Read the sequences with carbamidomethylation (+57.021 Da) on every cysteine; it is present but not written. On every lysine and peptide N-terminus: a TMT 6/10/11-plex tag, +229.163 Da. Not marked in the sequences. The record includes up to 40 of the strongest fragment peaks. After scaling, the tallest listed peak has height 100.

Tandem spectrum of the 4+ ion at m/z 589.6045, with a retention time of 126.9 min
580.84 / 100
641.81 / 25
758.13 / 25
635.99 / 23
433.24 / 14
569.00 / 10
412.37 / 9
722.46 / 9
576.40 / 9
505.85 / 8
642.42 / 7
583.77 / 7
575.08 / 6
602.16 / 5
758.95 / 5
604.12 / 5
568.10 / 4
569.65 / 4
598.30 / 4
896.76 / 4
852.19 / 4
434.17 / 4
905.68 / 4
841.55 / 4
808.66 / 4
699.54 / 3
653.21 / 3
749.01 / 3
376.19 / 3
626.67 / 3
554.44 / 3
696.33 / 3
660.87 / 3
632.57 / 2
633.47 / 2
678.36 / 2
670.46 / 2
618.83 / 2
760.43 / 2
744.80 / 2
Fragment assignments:
376.19	y1
433.24	y2
758.13	y12²⁺
808.66	y13²⁺
852.19	y14²⁺
554.44	b3
841.55	b6
905.68	b15²⁺
722.46	b5-H2O
434.17	y2 13C
Possible identities:
#1 VPQVSTPTLVEVSRSLGK (99%)
PTMs: only the fixed ones
Formula: C99[13C]8H185N25[15N]2O31
Calculated mass: 2354.3939 Da
Precursor mass error: -2.1 ppm
Intensity explained: 21%
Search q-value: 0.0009
From protein: Albumin (ALB, P02769)

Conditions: Sample from Homo sapiens. Cleaved with trypsin. The instrument in this experiment was Orbitrap Fusion; ions were fragmented by CID. Fragments were measured at unit resolution, so match them within 0.5 m/z.